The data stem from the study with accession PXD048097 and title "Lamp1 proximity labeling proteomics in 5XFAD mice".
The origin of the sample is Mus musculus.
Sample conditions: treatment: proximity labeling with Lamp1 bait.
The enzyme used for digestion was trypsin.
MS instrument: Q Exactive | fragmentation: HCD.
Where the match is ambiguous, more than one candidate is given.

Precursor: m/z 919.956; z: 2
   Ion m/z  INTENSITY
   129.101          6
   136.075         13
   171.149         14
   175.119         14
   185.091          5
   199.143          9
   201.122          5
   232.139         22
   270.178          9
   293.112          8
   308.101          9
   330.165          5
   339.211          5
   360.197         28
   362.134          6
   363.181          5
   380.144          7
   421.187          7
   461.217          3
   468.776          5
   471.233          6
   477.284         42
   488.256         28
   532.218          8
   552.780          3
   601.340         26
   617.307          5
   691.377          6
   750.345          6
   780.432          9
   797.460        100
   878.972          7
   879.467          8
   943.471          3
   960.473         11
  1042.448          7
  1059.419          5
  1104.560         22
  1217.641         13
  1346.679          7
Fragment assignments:
175.12,y1
232.14,y2
360.20,y3
488.26,y4
601.34,y5
797.46,y7
477.28,y8^2
1104.56,y9
552.78,y9^2
1217.64,y10
1346.68,y11
293.11,b2
380.14,b3
1042.45,b8
471.23,y4-NH3
780.43,y7-NH3
362.13,b3-H2O
201.12,int(SL)
308.10,int(C(+47.98)R)
330.17,int(ESL)
421.19,int(LC(+47.98)R)
136.08,imm. Y
Interpretation: YESLELC(+47.98)RPVLQQGR 0.90
Mods: trioxidation on C7; Molecular formula: C77H127N23O27S; Cleavages seen: 12 of 14; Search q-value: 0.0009; Observed mass: 1837.897 Da; Order taken from the database: Y1-E2, P9-V10